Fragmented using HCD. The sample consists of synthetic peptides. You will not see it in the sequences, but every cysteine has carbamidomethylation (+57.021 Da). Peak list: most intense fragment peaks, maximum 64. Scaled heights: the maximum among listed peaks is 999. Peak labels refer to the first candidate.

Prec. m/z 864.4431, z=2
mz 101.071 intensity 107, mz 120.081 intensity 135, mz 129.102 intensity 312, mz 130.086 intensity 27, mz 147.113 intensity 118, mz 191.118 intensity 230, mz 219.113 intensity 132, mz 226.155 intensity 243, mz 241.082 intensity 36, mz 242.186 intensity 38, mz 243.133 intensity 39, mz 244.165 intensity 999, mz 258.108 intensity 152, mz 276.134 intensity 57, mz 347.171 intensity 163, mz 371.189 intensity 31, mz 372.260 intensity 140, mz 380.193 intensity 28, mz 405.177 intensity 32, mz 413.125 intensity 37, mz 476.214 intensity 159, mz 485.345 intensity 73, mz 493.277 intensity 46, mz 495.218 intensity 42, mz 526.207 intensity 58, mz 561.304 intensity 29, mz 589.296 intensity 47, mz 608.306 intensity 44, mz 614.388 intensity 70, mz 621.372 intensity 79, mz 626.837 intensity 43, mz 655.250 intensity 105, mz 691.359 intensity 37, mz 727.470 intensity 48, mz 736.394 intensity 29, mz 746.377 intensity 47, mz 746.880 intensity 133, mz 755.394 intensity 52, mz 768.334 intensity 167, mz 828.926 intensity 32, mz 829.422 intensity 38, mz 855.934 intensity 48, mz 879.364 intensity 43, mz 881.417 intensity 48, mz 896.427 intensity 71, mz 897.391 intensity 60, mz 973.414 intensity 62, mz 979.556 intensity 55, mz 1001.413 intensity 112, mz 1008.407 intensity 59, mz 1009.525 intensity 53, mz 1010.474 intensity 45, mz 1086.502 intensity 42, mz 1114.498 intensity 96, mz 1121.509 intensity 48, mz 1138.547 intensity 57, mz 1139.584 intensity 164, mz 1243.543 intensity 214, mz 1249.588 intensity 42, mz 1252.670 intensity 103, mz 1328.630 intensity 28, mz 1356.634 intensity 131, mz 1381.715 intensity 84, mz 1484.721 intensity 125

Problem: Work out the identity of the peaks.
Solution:
244.165,y2
129.102,y1-H2O
226.155,y2-H2O
191.118,a2
1243.543,b10
1139.584,y9
347.171,b3
476.214,b4
258.108,internal-QE
372.260,y3
120.081,imm. F
746.880,y12-NH3²⁺
219.113,b2
1356.634,b11
1484.721,b12
147.113,y1
1001.413,b8
101.071,imm. Q
1252.670,y10
1114.498,b9
1381.715,y11
485.345,y4
614.388,y5
973.414,a8
526.207,internal-LCDH
276.134,internal-FQ
979.556,y8
755.394,y12²⁺
855.934,precursor-NH3²⁺
727.470,y6
589.296,b5
493.277,internal-HLEL
626.837,y10²⁺
495.218,internal-DHLE
1086.502,a9
243.133,internal-EL
829.422,y13²⁺ iso1
242.186,internal-LK
413.125,internal-CDH
691.359,y11²⁺
405.177,internal-FQE
828.926,y13²⁺
371.189,internal-QEL
561.304,a5
1328.630,a11
380.193,internal-HLE
130.086,y1-NH3

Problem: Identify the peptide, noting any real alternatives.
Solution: AFQELCDHLELKPK - near certain